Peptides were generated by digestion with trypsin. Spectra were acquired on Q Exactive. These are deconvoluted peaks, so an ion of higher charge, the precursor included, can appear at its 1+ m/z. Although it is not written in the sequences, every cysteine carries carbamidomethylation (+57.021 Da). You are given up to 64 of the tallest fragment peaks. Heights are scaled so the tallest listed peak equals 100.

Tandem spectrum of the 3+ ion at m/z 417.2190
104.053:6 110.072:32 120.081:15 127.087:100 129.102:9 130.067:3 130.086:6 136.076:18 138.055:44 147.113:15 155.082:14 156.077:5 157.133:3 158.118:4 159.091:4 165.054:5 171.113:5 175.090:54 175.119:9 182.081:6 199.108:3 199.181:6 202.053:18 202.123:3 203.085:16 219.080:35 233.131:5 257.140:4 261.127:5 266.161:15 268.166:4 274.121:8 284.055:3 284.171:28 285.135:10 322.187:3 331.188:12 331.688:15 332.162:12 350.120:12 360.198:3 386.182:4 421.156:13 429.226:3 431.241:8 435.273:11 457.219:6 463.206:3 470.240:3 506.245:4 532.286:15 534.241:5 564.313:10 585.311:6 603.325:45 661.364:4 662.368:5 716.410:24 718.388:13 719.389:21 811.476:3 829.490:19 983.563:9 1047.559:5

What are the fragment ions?
y1 147.113; y2 284.171; y3 431.241; y4 532.286; y5 603.325; y6 716.410; y7 829.490; y9 1047.559; b2 203.085; b3 274.121; b4 421.156; b5 534.241; y1-H2O 129.102; y1-NH3 130.086; y2-H2O 266.161; y5-H2O 585.311; y7-H2O 811.476; y9-CH4SO 983.563; b5-CH4SO 470.240; a2 175.090; a5 506.245; int. AM(+15.99)L 332.162; int. MAM(+15.99) 350.120; int. TFH 386.182; int. ATFH 457.219; int. MAM(+15.99)L 463.206; imm. M 104.053; imm. H 110.072; imm. F 120.081

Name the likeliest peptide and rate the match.
AMAM(+15.99)LIATFHK
Probability correct: 90%
Not ruled out: AM(+15.99)AMLIATFHK (prob. 5%)